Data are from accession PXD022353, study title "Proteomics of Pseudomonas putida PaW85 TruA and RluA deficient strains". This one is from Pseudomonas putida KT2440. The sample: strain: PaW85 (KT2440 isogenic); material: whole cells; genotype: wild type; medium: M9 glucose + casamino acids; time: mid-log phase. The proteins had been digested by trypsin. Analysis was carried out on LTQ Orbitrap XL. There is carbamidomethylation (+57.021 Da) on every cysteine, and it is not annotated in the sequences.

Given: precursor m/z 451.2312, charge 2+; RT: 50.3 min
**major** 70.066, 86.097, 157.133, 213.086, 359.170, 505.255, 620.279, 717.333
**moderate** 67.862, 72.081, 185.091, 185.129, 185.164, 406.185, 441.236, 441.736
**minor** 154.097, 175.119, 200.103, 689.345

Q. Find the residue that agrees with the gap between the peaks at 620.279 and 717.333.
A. The difference is 97.054, which corresponds to proline (P), residue mass 97.053.

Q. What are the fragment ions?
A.
y1	175.119
y3	406.185
y4	505.255
y5	620.279
y6	717.333
y6(2+)	359.170
b2	185.129
a2	157.133
int(PD-CO)	185.091
int(PD)	213.086
P immonium	70.066
V immonium	72.081
L/I immonium	86.097

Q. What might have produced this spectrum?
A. LAPDVACR
Estimated probability: 0.99

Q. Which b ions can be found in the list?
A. b2.

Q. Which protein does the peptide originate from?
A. Mannose/glucose ABC transporter-ATP binding subunit (gtsD, Q88P35), residues 333 to 340.

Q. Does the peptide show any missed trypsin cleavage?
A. No.

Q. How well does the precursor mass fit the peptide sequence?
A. Calculated m/z: 451.2316; error: -1.0 ppm.